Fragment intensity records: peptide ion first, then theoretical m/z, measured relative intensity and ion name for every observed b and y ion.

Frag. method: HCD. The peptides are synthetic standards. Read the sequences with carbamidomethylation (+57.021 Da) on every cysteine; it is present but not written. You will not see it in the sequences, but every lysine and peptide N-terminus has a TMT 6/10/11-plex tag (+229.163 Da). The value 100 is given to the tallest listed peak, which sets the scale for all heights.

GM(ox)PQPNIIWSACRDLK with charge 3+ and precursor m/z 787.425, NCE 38
287.192 63 b1
376.276 100 y1
380.748 11 y4 2+
434.227 47 b2
460.763 16 y5 2+
489.360 84 y2
496.281 5 y6 2+
539.797 11 y7 2+
604.387 26 y3
632.837 21 y8 2+
659.338 32 b4
689.379 16 y9 2+
745.921 5 y10 2+
802.943 5 y11 2+
851.469 89 y12 2+
870.434 11 b6
915.498 5 y13 2+
920.518 11 y5
964.025 63 y14 2+
983.518 11 b7
991.556 11 y6
1078.588 16 y7
1264.667 26 y8
1377.751 11 y9
1701.931 5 y12

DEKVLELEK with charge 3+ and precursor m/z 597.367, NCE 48
345.197 100 b1
376.276 85 y1
416.252 41 b3 2+
465.787 48 b4 2+
474.240 67 b2
505.318 44 y2
522.329 31 b5 2+
586.850 46 b6 2+
618.402 36 y3
643.392 4 b7 2+
723.453 5 y8 2+
747.445 39 y4
831.498 14 b3
860.529 22 y5
930.566 7 b4
959.597 10 y6
1043.650 5 b5

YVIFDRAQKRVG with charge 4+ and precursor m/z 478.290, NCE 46
175.108 2 y2
331.209 5 y3
344.737 2 y4 2+
348.559 3 y7 3+
393.234 100 b1
444.285 10 y6 2+
492.302 65 b2
522.335 6 y7 2+
605.386 18 b3
709.925 4 y10 2+
759.459 5 y11 2+
867.481 7 b5
887.562 3 y6

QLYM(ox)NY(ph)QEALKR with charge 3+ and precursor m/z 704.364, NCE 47
175.119 40 y1
266.692 4 y2 2+
323.234 4 y3 2+
358.229 100 b1
358.753 19 y4 2+
423.274 2 y5 2+
471.313 49 b2
487.303 2 y6 2+
532.377 3 y2
608.818 1 y7 2+
634.376 23 b3
645.461 2 y3
665.840 2 y8 2+
716.498 4 y4
781.412 1 b4
845.541 2 y5
973.599 1 y6

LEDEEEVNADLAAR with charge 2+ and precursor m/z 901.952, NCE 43
175.119 70 y1
246.156 11 y2
317.193 12 y3
343.254 27 b1
430.277 100 y4
472.297 19 b2
545.304 5 y5
587.324 44 b3
616.341 5 y6
716.366 22 b4
730.384 4 y7
829.453 8 y8
845.409 28 b5
958.495 5 y9
974.452 33 b6
1073.520 6 b7
1087.538 3 y10
1187.563 3 b8
1216.580 6 y11
1331.607 2 y12
1373.627 3 b10
1460.650 1 y13

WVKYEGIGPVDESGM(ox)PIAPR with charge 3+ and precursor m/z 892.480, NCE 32
175.119 6 y1
272.172 25 y2
277.176 2 y5 2+
343.209 20 y3
416.250 21 b1
436.792 19 b3 2+
456.293 2 y4
515.318 14 b2
518.323 18 b4 2+
553.346 31 y5
582.845 85 b5 2+
611.355 77 b6 2+
642.816 8 y12 2+
667.897 100 b7 2+
671.327 5 y13 2+
696.408 90 b8 2+
700.381 1 y6
744.934 9 b9 2+
757.403 5 y7
794.469 27 b10 2+
844.435 13 y8
851.982 77 b11 2+
872.576 5 b3
916.503 18 b12 2+
960.019 8 b13 2+
973.477 14 y9
988.530 15 b14 2+
1035.639 3 b4
1062.048 10 b15 2+
1081.062 3 y18 2+
1088.504 9 y10
1130.596 3 y19 2+
1164.682 5 b5
1167.116 2 b17 2+
1187.573 2 y11
1202.635 2 b18 2+
1251.161 2 b19 2+
1284.625 4 y12
1334.787 8 b7
1341.647 9 y13
1391.809 6 b8
1511.752 2 y15

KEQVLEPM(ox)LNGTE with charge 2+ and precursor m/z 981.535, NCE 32
148.060 11 y1
249.108 5 y2
306.130 2 y3
420.173 4 y4
533.257 5 y5
587.428 28 b1
593.366 100 b6 2+
641.892 44 b7 2+
715.410 48 b8 2+
716.471 33 b2
771.952 15 b9 2+
777.345 24 y7
828.973 19 b10 2+
844.529 19 b3
857.484 10 b11 2+
943.598 29 b4
1056.682 35 b5
1185.724 92 b6
1282.777 3 b7
1429.812 3 b8

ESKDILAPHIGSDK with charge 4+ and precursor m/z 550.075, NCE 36
376.276 16 y1
443.253 2 y6 2+
459.768 22 b4 2+
483.954 9 b9 3+
491.303 4 y2
491.780 4 y7 2+
516.310 32 b5 2+
521.648 1 b10 3+
540.656 1 b11 3+
572.853 39 b6 2+
578.335 8 y3
608.371 100 b7 2+
635.356 54 y4
640.382 1 y10 2+
656.897 8 b8 2+
725.427 8 b9 2+
748.440 22 y5
885.499 3 y6
982.552 1 y7
1144.698 1 b6
1215.735 2 b7

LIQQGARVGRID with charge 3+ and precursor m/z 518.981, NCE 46
134.045 5 y1
247.129 5 y2
343.254 100 b1
403.230 2 y3
422.243 2 y8 2+
456.338 67 b2
460.251 18 y4
486.273 1 y9 2+
498.811 5 b7 2+
548.345 1 b8 2+
550.302 3 y10 2+
559.320 19 y5
576.856 7 b9 2+
584.397 27 b3
606.844 5 y11 2+
711.449 3 b11 2+
712.456 4 b4
840.514 3 b6

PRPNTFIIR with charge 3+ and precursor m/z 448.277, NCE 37
175.119 77 y1
288.203 100 y2
325.205 2 y5 2+
347.714 4 b4 2+
398.237 23 b5 2+
401.287 32 y3
471.772 46 b6 2+
528.314 30 b7 2+
548.355 28 y4
580.377 4 b3
584.856 6 b8 2+
649.403 21 y5
763.446 12 y6
795.467 4 b5
860.499 10 y7
942.536 13 b6
1055.620 3 b7